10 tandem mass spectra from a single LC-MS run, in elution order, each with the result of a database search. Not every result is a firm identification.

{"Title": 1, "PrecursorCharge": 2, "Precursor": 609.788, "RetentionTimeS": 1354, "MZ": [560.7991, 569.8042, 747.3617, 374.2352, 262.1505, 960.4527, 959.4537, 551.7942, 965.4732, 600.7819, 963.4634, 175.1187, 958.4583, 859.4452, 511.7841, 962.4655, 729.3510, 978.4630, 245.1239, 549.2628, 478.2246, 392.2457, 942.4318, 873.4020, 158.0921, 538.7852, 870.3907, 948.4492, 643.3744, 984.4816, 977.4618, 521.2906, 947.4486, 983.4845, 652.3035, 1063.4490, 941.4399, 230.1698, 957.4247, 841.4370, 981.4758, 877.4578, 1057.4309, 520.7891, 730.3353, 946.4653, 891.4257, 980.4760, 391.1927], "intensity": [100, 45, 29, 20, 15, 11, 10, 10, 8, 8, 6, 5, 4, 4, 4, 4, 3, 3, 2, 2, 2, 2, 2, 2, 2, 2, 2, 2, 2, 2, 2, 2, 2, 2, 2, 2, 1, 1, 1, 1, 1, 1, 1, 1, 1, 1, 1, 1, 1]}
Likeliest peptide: [+304.2071]-S[+79.9663]PTASESR
Posterior probability: 0.99
Formula: C40[13C]7H81N12[15N]2O21P | Protein match: Folliculin (FLCN, Q8NFG4) | Protein positions: 571-578 | Species: Homo sapiens | Observed mass: 1217.561 Da
Interpreted peaks: [(158.09, "y1-NH3"), (175.12, "y1"), (245.12, "y2-NH3"), (262.15, "y2"), (391.19, "y3"), (478.22, "y4"), (549.26, "y5"), (560.80, "precursor-H3PO4++"), (600.78, "precursor-H2O++"), (643.37, "b4-H3PO4"), (652.30, "b3-H2O"), (729.35, "y7-H2O"), (730.34, "y7-NH3"), (747.36, "y7"), (859.45, "b6-H3PO4"), (957.42, "b6")]

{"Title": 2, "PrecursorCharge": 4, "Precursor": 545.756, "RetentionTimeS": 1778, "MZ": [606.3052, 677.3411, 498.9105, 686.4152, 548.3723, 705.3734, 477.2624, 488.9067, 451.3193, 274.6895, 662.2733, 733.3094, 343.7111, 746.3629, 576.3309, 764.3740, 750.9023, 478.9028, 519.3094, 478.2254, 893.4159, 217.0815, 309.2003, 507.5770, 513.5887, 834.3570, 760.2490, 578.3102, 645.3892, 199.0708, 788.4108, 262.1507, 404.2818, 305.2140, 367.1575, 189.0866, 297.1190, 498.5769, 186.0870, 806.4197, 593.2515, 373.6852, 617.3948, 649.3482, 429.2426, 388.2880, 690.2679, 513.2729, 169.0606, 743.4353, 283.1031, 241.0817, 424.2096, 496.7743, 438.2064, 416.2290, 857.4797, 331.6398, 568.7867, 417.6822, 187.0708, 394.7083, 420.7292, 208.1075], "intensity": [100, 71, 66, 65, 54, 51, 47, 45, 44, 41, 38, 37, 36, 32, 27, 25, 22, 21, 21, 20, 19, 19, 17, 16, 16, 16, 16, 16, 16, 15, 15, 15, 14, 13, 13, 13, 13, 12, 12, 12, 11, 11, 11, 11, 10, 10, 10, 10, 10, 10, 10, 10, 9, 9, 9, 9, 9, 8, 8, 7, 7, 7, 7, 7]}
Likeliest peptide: [+304.2071]-GDEASEEGQNGSS[+79.9663]PK[+304.2071]
Posterior probability: 0.95
Formula: C73[13C]14H141N20[15N]4O38P | Protein match: Alpha-adducin (ADD1, P35611) | Protein positions: 453-467 | Species: Homo sapiens | Observed mass: 2178.995 Da
Interpreted peaks: [(274.69, "y2++"), (305.21, "cleaved tag"), (309.20, "y3-H3PO4++"), (451.32, "y1"), (477.26, "b2"), (548.37, "y2"), (578.31, "a3"), (606.31, "b3"), (617.39, "y3-H3PO4"), (649.35, "a4"), (677.34, "b4"), (746.36, "b5-H2O"), (764.37, "b5"), (893.42, "b6")]

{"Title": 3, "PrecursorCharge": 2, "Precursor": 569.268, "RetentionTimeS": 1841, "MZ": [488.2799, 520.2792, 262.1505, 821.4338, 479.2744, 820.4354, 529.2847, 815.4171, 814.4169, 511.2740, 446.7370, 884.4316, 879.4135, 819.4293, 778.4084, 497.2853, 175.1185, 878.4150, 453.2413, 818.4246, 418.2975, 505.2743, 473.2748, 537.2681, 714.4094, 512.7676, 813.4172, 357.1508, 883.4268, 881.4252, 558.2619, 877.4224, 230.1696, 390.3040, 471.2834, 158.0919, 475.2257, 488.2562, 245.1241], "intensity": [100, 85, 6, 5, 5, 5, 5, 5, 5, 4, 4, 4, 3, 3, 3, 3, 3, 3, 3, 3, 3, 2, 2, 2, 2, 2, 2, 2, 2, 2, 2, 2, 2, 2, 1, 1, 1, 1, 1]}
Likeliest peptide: [+304.2071]-LM[+15.9949]S[+79.9663]GSSR
Posterior probability: 0.55
Other contenders: [+304.2071]-LM[+15.9949]SGS[+79.9663]SR (0.45)
Same sequence; the site is what is uncertain.
Protein match: FERM domain-containing protein 5 (FRMD5, Q7Z6J6) | Protein positions: 5-11 | Species: Homo sapiens | Observed mass: 1136.521 Da
Interpreted peaks, taking the likeliest candidate: [(158.09, "y1-NH3"), (175.12, "y1"), (245.12, "y2-NH3"), (262.15, "y2"), (390.30, "a1"), (418.30, "b1"), (475.23, "y5-H3PO4"), (520.28, "precursor-H3PO4++"), (537.27, "precursor-CH4SO++"), (778.41, "b5-H3PO4")]

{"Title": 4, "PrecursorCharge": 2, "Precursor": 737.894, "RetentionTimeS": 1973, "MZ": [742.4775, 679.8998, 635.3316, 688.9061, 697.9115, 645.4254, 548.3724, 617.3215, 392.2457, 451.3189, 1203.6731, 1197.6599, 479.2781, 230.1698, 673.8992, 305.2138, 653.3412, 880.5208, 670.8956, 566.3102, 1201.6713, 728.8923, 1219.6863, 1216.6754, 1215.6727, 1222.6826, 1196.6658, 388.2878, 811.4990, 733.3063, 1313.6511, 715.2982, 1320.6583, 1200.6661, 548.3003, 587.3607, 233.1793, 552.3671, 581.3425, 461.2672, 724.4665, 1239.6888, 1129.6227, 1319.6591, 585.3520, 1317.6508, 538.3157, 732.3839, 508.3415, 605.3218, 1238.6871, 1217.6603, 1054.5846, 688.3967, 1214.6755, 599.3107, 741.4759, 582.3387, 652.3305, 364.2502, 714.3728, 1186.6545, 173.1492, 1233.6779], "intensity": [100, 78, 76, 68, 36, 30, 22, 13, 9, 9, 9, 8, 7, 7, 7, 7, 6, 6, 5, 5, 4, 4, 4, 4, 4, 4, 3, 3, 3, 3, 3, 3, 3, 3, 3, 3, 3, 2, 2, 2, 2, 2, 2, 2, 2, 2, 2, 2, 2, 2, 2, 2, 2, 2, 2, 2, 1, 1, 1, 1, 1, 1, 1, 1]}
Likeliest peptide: [+304.2071]-SSSS[+79.9663]PPPK[+304.2071]
Posterior probability: 0.99
Formula: C49[13C]14H106N11[15N]4O22P | Protein match: Serine/arginine repetitive matrix protein 2 (SRRM2, Q9UQ35) | Protein positions: 817-824 | Species: Homo sapiens | Observed mass: 1473.773 Da
Interpreted peaks: [(305.21, "cleaved tag"), (364.25, "a1"), (392.25, "b1"), (451.32, "y1"), (461.27, "b2-H2O"), (479.28, "b2"), (538.32, "a3"), (548.30, "b3-H2O"), (548.37, "y2"), (566.31, "b3"), (635.33, "b4-H3PO4"), (645.43, "y3"), (688.91, "precursor-H3PO4++"), (715.30, "b4-H2O"), (724.47, "y4-H2O"), (728.89, "precursor-H2O++"), (732.38, "b5-H3PO4"), (733.31, "b4"), (742.48, "y4"), (811.50, "y5-H3PO4")]

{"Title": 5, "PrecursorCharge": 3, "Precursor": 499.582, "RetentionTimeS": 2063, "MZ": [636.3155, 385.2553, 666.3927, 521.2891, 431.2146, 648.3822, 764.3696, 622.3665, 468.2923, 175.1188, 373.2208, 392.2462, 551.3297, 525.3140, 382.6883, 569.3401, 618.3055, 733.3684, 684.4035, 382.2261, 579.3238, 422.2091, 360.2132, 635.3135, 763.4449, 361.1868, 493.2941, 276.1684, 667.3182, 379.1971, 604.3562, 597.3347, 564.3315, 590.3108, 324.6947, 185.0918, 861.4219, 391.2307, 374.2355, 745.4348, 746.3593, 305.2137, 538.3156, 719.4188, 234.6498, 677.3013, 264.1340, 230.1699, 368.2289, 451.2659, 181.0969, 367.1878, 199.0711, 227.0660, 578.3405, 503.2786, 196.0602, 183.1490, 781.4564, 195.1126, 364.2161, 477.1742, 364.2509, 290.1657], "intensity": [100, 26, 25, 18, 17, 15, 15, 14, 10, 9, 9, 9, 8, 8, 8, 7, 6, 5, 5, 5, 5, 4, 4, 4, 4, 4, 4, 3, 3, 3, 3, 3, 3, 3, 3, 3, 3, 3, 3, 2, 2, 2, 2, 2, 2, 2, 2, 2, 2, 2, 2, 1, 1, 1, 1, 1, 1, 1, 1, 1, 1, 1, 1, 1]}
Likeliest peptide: [+304.2071]-SEDPPTT[+79.9663]PIR
Posterior probability: 0.98
Formula: C55[13C]7H103N14[15N]2O24P | Protein match: TP53-binding protein 1 (TP53BP1, Q12888) | Protein positions: 1050-1059 | Species: Homo sapiens | Observed mass: 1495.724 Da
Interpreted peaks: [(175.12, "y1"), (195.11, "int(PP)"), (234.65, "y4-H3PO4++"), (305.21, "cleaved tag"), (364.25, "a1"), (368.23, "y3-NH3"), (382.23, "y7-H3PO4++"), (382.69, "y6++"), (385.26, "y3"), (392.25, "b1"), (422.21, "y7-H2O++"), (431.21, "y7++"), (468.29, "y4-H3PO4"), (477.17, "int(PPTT[+79.9663])"), (493.29, "a2"), (503.28, "b2-H2O"), (521.29, "b2"), (569.34, "y5-H3PO4"), (618.31, "b3-H2O"), (636.32, "b3"), (666.39, "y6-H3PO4"), (667.32, "y5"), (733.37, "b4"), (746.36, "y6-H2O"), (763.44, "y7-H3PO4"), (764.37, "y6"), (861.42, "y7")]

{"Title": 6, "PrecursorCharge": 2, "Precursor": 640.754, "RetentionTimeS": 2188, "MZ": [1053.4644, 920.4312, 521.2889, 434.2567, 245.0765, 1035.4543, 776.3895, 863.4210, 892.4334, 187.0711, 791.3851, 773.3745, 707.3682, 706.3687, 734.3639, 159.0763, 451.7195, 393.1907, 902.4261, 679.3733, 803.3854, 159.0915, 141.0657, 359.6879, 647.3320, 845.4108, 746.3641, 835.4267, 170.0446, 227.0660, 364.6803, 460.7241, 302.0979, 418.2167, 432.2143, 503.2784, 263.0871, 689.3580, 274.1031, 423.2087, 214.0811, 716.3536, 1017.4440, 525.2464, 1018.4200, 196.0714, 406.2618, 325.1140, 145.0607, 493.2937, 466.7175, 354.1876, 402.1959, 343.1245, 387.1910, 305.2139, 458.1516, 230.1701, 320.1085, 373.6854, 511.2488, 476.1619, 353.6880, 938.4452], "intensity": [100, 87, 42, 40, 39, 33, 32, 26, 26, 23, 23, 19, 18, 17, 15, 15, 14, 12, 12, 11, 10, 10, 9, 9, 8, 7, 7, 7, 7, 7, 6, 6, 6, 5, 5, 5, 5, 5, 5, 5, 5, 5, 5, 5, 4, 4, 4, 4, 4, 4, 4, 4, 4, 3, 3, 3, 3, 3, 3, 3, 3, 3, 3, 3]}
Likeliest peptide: [+304.2071]-ESWS[+79.9663]SGED
Posterior probability: 0.80
Other contenders: [+304.2071]-ESWSS[+79.9663]GED (0.15)
Same sequence; the site is what is uncertain.
Protein match: Nestin (NES, P48681) | Protein positions: 1614-1621 | Species: Homo sapiens | Observed mass: 1279.493 Da
Interpreted peaks, taking the likeliest candidate: [(145.06, "int(SG)"), (159.08, "int(GE-CO)"), (159.09, "W immonium"), (187.07, "int(GE)"), (245.08, "y2-H2O"), (263.09, "y2"), (274.10, "int(SGE)"), (302.10, "y3-H2O"), (305.21, "cleaved tag"), (320.11, "y3"), (406.26, "a1"), (434.26, "b1"), (476.16, "y5-H3PO4"), (493.29, "a2"), (503.28, "b2-H2O"), (521.29, "b2"), (679.37, "a3"), (689.36, "b3-H2O"), (707.37, "b3"), (776.39, "b4-H3PO4"), (863.42, "b5-H3PO4"), (1018.42, "b6")]

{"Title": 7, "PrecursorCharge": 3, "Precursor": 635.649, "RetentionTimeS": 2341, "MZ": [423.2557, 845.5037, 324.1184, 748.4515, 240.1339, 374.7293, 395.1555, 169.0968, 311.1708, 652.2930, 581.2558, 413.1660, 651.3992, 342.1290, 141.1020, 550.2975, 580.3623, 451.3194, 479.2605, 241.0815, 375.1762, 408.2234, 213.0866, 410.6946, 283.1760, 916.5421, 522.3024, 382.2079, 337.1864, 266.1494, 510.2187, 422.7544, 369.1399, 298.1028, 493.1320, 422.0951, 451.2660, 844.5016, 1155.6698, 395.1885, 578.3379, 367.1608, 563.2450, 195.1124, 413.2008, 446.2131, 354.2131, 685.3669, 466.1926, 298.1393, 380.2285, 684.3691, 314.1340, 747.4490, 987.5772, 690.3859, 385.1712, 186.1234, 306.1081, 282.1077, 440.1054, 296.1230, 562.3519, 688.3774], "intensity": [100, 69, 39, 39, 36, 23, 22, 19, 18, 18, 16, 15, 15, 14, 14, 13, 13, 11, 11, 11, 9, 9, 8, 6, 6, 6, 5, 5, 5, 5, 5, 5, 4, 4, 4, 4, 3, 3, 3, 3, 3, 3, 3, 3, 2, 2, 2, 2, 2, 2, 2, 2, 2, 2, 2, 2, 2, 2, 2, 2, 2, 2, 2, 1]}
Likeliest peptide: [+42.0106]-S[+79.9663]ETAPAAPAAAPPAEK[+304.2071]
Posterior probability: 0.95
Formula: C74[13C]7H131N18[15N]2O30P | Protein match: Histone H1.2 (H1-2, P16403) | Protein positions: 2-17 | Species: Homo sapiens | Observed mass: 1903.925 Da
Interpreted peaks: [(141.10, "int(AP-CO)"), (169.10, "int(AP)"), (195.11, "int(PP)"), (240.13, "int(APA)"), (241.08, "b2-H3PO4"), (266.15, "int(APP)"), (298.14, "int(PAE)"), (311.17, "int(APAA)"), (337.19, "int(PAAP)"), (342.13, "b3-H3PO4"), (374.73, "y4++"), (408.22, "int(PAAPA)"), (413.17, "b4-H3PO4"), (422.10, "b3-H2O"), (423.26, "y5++"), (440.11, "b3"), (451.32, "y1"), (479.26, "int(PAAPAA)"), (493.13, "b4-H2O"), (510.22, "b5-H3PO4"), (562.35, "y2-H2O"), (578.34, "y9++"), (580.36, "y2"), (581.26, "b6-H3PO4"), (651.40, "y3"), (652.29, "b7-H3PO4"), (748.45, "y4"), (845.50, "y5"), (916.54, "y6"), (987.58, "y7"), (1155.67, "y9")]

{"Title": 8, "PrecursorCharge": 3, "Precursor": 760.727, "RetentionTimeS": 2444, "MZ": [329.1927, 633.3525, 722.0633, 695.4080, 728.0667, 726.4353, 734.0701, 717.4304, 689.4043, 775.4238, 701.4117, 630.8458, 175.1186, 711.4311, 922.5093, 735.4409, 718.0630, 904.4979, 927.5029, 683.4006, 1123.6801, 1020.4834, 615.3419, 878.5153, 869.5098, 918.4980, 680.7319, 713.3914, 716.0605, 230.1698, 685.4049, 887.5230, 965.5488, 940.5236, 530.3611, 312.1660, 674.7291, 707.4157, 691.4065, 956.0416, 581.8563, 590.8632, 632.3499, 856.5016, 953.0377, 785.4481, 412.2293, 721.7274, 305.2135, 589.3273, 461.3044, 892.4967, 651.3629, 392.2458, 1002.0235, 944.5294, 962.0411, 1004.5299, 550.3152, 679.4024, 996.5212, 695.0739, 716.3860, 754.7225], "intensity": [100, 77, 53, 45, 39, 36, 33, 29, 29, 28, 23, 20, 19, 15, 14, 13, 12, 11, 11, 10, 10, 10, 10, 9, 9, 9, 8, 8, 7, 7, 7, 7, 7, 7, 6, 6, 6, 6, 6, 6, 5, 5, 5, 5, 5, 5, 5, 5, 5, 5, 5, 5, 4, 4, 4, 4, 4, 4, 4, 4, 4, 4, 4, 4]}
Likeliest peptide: [+304.2071]-SGTT[+79.9663]PK[+304.2071]PVINST[+79.9663]PGR
Posterior probability: 0.90
Other contenders: [+304.2071]-SGTT[+79.9663]PK[+304.2071]PVINS[+79.9663]TPGR (0.05)
Same sequence; the site is what is uncertain.
Formula: C80[13C]14H162N22[15N]4O34P2 | Protein match: Cell division cycle 5-like protein (CDC5L, Q99459) | Protein positions: 427-441 | Species: Homo sapiens | Observed mass: 2279.159 Da
Interpreted peaks, taking the likeliest candidate: [(175.12, "y1"), (305.21, "cleaved tag"), (312.17, "y3-NH3"), (329.19, "y3"), (392.25, "b1"), (412.23, "y4-H3PO4"), (530.36, "int(PK[+304.2071])"), (550.32, "b3"), (581.86, "b6-H3PO4++"), (630.85, "b6++"), (633.35, "b4-H3PO4"), (726.44, "y11-H3PO4++"), (728.07, "precursor-H3PO4+++"), (754.72, "precursor-H2O+++"), (775.42, "y11++"), (785.45, "b9++"), (922.51, "y9-H3PO4"), (927.50, "b12-H3PO4++"), (1020.48, "y9")]

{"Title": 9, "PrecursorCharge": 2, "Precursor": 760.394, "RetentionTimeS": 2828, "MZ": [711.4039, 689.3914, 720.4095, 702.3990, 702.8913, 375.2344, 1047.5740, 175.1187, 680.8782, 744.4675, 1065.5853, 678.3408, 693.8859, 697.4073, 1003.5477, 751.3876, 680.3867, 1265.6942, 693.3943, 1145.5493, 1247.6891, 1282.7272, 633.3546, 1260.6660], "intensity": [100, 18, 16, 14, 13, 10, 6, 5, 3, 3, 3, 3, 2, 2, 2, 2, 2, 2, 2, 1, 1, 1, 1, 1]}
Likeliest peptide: [+304.2071]-LRTS[+79.9663]TSDLSR
Posterior probability: 0.65
Other contenders: [+304.2071]-LRT[+79.9663]STSDLSR (0.20); another sequence or form (0.15)
Same sequence; the site is what is uncertain.
Protein match: Rho GTPase-activating protein 21 (ARHGAP21, Q5T5U3) | Protein positions: 1858-1867 | Species: Homo sapiens | Observed mass: 1518.773 Da
Interpreted peaks, taking the likeliest candidate: [(175.12, "y1"), (375.23, "y3"), (678.34, "y6"), (711.40, "precursor-H3PO4++"), (744.47, "b4-H3PO4"), (751.39, "precursor-H2O++"), (1047.57, "b7-H3PO4"), (1145.55, "b7"), (1247.69, "b9-H3PO4")]

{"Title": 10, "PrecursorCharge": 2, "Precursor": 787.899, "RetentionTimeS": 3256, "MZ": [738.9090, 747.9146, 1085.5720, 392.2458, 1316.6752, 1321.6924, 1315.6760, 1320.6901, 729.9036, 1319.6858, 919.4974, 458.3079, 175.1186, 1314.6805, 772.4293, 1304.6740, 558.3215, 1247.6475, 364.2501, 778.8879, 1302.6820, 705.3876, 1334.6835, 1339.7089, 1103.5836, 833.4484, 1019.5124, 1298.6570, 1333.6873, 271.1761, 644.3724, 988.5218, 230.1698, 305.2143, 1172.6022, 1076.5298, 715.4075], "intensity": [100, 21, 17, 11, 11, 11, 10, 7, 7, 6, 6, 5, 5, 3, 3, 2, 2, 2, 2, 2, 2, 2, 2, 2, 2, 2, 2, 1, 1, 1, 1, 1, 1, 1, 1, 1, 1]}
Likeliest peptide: [+304.2071]-SPS[+79.9663]FGAGEGLLR
Posterior probability: 0.95
Other contenders: [+304.2071]-S[+79.9663]PSFGAGEGLLR (0.05)
Same sequence; the site is what is uncertain.
Formula: C60[13C]7H109N16[15N]2O23P | Protein match: Rho guanine nucleotide exchange factor 17 (ARHGEF17, Q96PE2) | Protein positions: 418-429 | Species: Homo sapiens | Observed mass: 1573.783 Da
Interpreted peaks, taking the likeliest candidate: [(175.12, "y1"), (271.18, "y2-NH3"), (305.21, "cleaved tag"), (364.25, "a1"), (392.25, "b1"), (458.31, "y4"), (558.32, "b3-H3PO4"), (644.37, "y6"), (705.39, "b4-H3PO4"), (715.41, "y7"), (738.91, "precursor-H3PO4++"), (772.43, "y8"), (778.89, "precursor-H2O++"), (833.45, "b6-H3PO4"), (919.50, "y9"), (988.52, "y10-H3PO4"), (1019.51, "b8-H3PO4"), (1076.53, "b9-H3PO4"), (1085.57, "y11-H3PO4")]

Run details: The sample was sourced from Homo sapiens. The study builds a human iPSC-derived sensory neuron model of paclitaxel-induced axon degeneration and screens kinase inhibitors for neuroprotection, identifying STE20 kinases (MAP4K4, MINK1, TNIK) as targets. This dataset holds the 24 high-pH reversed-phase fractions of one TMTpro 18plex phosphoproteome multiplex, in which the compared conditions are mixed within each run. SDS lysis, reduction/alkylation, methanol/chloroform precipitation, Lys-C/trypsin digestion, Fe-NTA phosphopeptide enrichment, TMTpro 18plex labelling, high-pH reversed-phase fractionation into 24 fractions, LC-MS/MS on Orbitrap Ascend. Protease: trypsin. Measured on Orbitrap Ascend (HCD).